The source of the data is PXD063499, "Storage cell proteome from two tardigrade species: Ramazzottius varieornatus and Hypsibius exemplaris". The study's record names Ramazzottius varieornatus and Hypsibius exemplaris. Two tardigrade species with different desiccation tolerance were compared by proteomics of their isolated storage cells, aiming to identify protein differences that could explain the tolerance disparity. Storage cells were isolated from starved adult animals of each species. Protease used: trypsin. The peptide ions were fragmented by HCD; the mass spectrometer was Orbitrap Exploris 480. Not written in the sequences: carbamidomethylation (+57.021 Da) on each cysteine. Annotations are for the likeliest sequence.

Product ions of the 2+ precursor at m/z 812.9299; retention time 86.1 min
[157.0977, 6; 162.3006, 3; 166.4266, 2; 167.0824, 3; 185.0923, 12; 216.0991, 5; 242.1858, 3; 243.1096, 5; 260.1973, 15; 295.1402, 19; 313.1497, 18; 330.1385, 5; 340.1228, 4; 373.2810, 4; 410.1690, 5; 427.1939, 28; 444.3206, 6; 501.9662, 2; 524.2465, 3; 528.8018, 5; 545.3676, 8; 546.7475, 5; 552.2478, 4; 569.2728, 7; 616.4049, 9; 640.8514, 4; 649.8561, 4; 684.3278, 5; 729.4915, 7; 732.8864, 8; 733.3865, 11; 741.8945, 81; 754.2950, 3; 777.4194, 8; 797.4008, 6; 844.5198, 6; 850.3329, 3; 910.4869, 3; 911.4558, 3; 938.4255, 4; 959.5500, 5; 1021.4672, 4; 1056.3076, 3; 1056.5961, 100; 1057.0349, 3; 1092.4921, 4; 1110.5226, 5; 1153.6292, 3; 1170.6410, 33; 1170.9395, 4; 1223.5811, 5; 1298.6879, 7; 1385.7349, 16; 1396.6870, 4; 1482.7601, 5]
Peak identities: 260.1973: y2+ +LK | 373.2810: y3+ +I | 444.3206: y4+ +A | 545.3676: y5+ +T | 616.4049: y6+ +A | 729.4915: y7+ +L | 844.5198: y8+ +D | 959.5500: y9+ +D | 1056.5961: y10+ +P | 528.8018: y10++ | 1170.6410: y11+ +N | 1298.6879: y12+ +Q | 649.8561: y12++ | 1385.7349: y13+ +S | 741.8945: y14++ +P | 777.4194: y15++ +A | 569.2728: b6+ | 242.1858: y2-H2O+ | 1153.6292: y11-NH3+ | 640.8514: y12-H2O++ | 732.8864: y14-H2O++ | 733.3865: y14-NH3++ | 552.2478: b6-NH3+ | 157.0977: int(PS-CO) | 167.0824: int(PS-H2O) | 185.0923: int(PS) | 216.0991: int(SQ) | 243.1096: int(QN) | 295.1402: int(PSQ-H2O) | 313.1497: int(PSQ) | 427.1939: int(PSQN) | 524.2465: int(PSQNP)
ID: AAPSQNPDDLATAILK
Assignment confidence: near certain, 99%
Close rivals: nothing close
Modified residues: none; Calculated mass: 1623.8468 Da; Precursor error: -1.0 ppm; Bonds covered: 14 of 15; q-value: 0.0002; Taxon: Ramazzottius varieornatus; Order not shown by the fragments: L15-K16